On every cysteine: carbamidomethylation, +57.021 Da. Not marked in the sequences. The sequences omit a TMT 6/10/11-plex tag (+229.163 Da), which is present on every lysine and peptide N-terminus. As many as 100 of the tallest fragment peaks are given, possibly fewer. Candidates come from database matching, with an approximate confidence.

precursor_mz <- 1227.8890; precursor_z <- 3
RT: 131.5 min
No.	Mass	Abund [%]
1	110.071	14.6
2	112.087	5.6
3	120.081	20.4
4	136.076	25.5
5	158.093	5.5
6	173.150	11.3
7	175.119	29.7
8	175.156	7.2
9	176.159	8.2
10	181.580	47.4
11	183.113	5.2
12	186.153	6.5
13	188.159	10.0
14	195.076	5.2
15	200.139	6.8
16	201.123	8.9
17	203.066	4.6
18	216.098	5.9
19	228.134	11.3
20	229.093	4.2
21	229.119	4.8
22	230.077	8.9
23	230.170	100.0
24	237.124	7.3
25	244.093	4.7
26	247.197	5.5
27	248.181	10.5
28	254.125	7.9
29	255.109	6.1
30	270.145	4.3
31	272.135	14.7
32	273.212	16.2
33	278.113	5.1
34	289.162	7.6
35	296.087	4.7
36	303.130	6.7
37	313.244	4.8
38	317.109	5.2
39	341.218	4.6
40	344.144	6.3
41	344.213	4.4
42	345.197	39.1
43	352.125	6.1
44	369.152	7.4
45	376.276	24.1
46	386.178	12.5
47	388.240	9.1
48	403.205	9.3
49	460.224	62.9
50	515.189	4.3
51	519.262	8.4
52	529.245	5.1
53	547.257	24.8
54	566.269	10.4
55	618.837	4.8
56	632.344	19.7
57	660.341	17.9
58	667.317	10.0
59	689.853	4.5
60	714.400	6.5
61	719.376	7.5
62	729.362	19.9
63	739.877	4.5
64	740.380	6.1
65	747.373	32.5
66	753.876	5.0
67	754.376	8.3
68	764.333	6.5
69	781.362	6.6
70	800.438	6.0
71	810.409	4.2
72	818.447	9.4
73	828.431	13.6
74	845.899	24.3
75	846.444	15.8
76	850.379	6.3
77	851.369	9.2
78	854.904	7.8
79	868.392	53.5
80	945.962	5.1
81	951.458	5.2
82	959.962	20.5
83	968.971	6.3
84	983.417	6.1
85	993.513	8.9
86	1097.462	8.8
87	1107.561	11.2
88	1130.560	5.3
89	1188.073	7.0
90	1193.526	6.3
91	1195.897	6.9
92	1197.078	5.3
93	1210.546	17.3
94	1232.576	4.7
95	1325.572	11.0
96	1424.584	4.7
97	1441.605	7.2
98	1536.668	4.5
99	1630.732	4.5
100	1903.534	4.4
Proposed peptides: {"DDSLSVFNRNES(+79.97)DLNLLDDINDSNTYNNR": 0.99}
Molecular formula: C146[13C]4H235N43[15N]O62P; Precursor error: +0.6 ppm; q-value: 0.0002; Source protein: Spindle assembly abnormal protein 4, putative (PF3D7_1458500, Q8IKP6); Protein positions: 232-260; Residues whose order the peaks leave open: R9-E11, S12-D18
Fragment annotation: 175.119 is y(1) | 289.162 is y(2) | 403.205 is y(3) | 566.269 is y(4) | 667.317 is y(5) | 781.362 is y(6) | 868.392 is y(7) | 983.417 is y(8) | 1097.462 is y(9) | 1210.546 is y(10) | 1325.572 is y(11) | 345.197 is b(1) | 460.224 is b(2) | 547.257 is b(3) | 660.341 is b(4) | 747.373 is b(5) | 846.444 is b(6) | 993.513 is b(7) | 1107.561 is b(8) | 753.876 is b(11)^2+ | 158.093 is y(1)-NH3 | 272.135 is y(2)-NH3 | 386.178 is y(3)-NH3 | 764.333 is y(6)-NH3 | 850.379 is y(7)-H2O | 851.369 is y(7)-NH3 | 1193.526 is y(10)-NH3 | 1536.668 is y(13)-NH3 | 529.245 is b(3)-H2O | 729.362 is b(5)-H2O | 828.431 is b(6)-H2O | 845.899 is b(13)-H3PO4^2+ | 519.262 is a(3) | 632.344 is a(4) | 719.376 is a(5) | 818.447 is a(6) | 183.113 is int SL-H2O | 200.139 is int LN-CO | 201.123 is int SL | 203.066 is int DS | 216.098 is int NT | 228.134 is int LN | 229.093 is int NN | 229.119 is int DL | 230.077 is int ND | 244.093 is int NE | 278.113 is int YN | 303.130 is int SNT | 317.109 is int NDS | 341.218 is int LNL | 344.144 is int LDD | 112.087 is imm R-NH3 | 120.081 is imm F | 136.076 is imm Y | 230.170 is cleaved tag | 754.376 is b(11)^2+ isotope

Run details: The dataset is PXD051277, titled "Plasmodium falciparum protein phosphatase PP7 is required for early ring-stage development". The biological source of the sample is Plasmodium falciparum 3D7. Conditions of this sample: strain: 3D7 DiCre PP7-HA:loxP; material: schizonts (saponin-lysed parasite pellet); medium: RPMI 1640 with Albumax II in human erythrocytes; extract: SMOAC phosphopeptide enrichment, basic reversed-phase fractionation; tmt channels: vehicle (DMSO) vs rapamycin-induced PP7 disruption, 5 each; fraction: fraction 4. enzyme=trypsin. MS/MS on Orbitrap Eclipse, fragmentation by HCD.